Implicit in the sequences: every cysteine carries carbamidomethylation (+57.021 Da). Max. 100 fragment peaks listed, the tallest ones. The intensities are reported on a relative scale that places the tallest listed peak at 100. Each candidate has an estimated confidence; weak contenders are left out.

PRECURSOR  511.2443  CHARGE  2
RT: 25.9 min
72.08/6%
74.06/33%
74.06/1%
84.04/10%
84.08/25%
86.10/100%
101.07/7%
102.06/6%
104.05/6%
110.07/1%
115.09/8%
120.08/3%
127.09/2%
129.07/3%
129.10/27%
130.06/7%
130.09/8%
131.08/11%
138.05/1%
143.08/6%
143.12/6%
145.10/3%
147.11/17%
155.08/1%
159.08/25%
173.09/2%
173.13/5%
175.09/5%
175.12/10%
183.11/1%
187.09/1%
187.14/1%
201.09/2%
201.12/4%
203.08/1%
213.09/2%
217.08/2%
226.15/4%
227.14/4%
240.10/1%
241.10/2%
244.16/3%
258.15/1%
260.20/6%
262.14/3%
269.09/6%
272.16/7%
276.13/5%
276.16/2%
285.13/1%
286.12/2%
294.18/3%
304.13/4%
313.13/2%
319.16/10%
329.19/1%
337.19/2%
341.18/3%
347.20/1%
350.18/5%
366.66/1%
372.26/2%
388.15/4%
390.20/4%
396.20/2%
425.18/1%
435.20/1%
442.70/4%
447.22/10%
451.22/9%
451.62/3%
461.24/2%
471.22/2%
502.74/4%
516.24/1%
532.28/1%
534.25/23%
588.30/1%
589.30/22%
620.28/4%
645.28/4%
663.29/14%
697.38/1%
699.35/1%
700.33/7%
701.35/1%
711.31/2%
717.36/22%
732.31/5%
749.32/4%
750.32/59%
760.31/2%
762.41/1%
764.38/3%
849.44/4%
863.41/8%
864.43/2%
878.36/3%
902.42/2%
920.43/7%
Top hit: TGLSESGAGDK (confidence 99%)
Modifications: none
Matched intensity: 65%
Cleavages seen: 10 of 10
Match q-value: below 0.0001
Species: Mus musculus
Measured neutral mass: 1020.474 Da
Marked peaks: 74.06: a1+; 84.04: imm E-H2O; 84.08: imm K-NH3; 86.10: imm L/I; 101.07: internal GA-CO; 102.06: imm E; 129.07: internal GA; 129.10: y1-H2O+; 130.09: y1-NH3+; 131.08: a2+; 147.11: y1+; 159.08: b2+; 173.13: internal LS-CO; 183.11: internal LS-H2O; 201.12: internal LS; 217.08: internal SE; 244.16: a3+; 258.15: internal GLS; 262.14: y2+; 272.16: b3+; 319.16: y3+; 341.18: b4-H2O+; 366.66: y8-H2O++; 390.20: y4+; 447.22: y5+; 516.24: y6-H2O+; 534.25: y6+; 645.28: y7-H2O+; 663.29: y7+; 732.31: y8-H2O+; 750.32: y8+; 863.41: y9+; 902.42: y10-H2O+; 920.43: y10+
Likely also present: AAEEANMER (2+, m/z 510.72): 143.08: b2+; 175.12: y1+; 435.20: y3+; 620.28: y5+; 749.32: y6+; 878.36: y7+

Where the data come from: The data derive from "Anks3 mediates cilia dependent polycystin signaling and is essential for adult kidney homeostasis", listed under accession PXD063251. Species of origin: Mus musculus. Conditions of this sample: strain: Pkd1 flox/flox; Pax8rtTA; TetOCre; material: primary kidney cell culture; extract: anti-Anks3 immunoprecipitate, 75 kDa gel band. Protein cleavage by trypsin. Measurements were performed with Q Exactive Plus as the instrument.